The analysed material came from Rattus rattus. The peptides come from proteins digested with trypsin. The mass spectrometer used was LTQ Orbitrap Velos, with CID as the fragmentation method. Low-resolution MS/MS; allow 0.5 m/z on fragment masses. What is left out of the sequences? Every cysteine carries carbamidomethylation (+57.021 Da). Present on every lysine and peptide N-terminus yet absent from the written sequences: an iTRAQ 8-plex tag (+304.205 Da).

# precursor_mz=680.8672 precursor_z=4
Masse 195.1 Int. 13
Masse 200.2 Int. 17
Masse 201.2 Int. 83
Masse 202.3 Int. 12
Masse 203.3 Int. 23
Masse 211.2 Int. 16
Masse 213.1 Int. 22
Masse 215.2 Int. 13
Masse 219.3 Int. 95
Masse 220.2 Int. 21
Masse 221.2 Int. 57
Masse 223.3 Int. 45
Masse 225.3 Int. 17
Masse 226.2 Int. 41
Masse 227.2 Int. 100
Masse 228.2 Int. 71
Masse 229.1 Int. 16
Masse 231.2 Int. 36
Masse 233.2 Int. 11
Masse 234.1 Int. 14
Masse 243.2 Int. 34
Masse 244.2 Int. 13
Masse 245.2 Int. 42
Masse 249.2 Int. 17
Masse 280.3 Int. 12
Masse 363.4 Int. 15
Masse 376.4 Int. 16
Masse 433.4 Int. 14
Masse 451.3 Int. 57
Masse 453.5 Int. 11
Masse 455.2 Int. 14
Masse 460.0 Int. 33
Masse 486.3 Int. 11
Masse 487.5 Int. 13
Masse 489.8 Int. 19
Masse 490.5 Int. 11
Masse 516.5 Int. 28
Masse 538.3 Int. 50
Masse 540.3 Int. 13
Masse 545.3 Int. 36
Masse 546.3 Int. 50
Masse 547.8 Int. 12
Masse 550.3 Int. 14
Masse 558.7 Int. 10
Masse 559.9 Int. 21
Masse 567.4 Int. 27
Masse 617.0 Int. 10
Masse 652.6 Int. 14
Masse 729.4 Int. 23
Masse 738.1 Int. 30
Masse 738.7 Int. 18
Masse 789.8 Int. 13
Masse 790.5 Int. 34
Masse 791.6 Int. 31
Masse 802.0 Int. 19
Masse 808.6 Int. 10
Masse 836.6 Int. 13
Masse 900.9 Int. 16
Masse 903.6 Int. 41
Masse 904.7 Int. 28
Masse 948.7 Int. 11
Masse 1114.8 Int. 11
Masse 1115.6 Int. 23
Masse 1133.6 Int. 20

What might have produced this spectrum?
AGIEDIETLENLSLDQHSK (confidence 0.99)

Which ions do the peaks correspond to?
mz,ion
451.3,y1
546.3,b3
538.3,y2
903.6,b6
226.2,y1++
790.5,b5
460.0,y5++
738.1,y10++
904.7,b6 isotope
1115.6,b8-H2O
559.9,y7++
1133.6,b8
802.0,b12++
433.4,b2 or y1-H2O
836.6,b13-H2O++ or y12-NH3++